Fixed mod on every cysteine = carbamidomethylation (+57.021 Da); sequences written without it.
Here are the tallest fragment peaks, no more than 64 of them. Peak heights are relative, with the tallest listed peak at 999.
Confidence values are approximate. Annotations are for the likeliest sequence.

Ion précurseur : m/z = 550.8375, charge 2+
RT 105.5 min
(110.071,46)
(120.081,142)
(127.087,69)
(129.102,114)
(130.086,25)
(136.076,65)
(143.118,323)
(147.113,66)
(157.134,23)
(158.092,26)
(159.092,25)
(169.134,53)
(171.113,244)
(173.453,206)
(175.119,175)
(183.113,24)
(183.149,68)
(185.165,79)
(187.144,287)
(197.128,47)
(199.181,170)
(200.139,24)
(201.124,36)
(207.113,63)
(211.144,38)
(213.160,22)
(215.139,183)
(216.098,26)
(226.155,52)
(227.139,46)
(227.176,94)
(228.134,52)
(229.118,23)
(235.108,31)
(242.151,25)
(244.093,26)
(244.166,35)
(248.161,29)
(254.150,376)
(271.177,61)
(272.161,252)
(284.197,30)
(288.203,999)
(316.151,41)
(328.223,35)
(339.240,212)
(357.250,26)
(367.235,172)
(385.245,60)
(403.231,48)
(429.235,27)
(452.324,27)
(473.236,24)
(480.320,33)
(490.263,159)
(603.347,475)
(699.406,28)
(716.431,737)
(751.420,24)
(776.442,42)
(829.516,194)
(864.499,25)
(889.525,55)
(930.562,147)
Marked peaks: 288.20: y2+, 716.43: y6+, 603.35: y5+, 254.15: b3-H2O+, 143.12: a2+, 187.14: int. LT-CO, 272.16: b3+, 171.11: b2+, 829.52: y7+, 215.14: int. LT, 175.12: y1+, 367.24: b4-H2O+, 199.18: int. II-CO, 490.26: y4+, 930.56: y8+, 227.18: int. II, 271.18: y2-NH3+, 385.25: b4+, 403.23: y3+, 197.13: int. LT-H2O, 316.15: int. LSD, 201.12: int. LS, 244.17: a3+, 328.22: int. LTI, 480.32: b5-H2O+, 699.41: y6-NH3+, 429.24: int. ILSD, 357.25: a4+, 158.09: y1-NH3+, 183.11: int. LS-H2O, 473.24: y4-NH3+, 229.12: int. DL
Putative peptide: GLTIILSDLR - 99%
Mods: none; Formula: C49H89N13O15; Monoisotopic mass: 1099.6601 Da; Mass error: +0.3 ppm; Share of listed intensity explained: 75%; Backbone bonds with an ion: 8 of 9; Protein's organism: Fusobacterium nucleatum; Order not fixed by the main ion series: G1-L2

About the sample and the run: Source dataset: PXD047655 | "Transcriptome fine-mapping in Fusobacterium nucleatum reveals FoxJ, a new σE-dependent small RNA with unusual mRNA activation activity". The sample analysed here came from Fusobacterium nucleatum subsp. nucleatum ATCC 23726. Experimental condition: strain: ATCC 23726; material: cells; genome: NZ_CP028109.1. The sample was digested using trypsin. Recorded with HCD fragmentation (instrument: Orbitrap Fusion).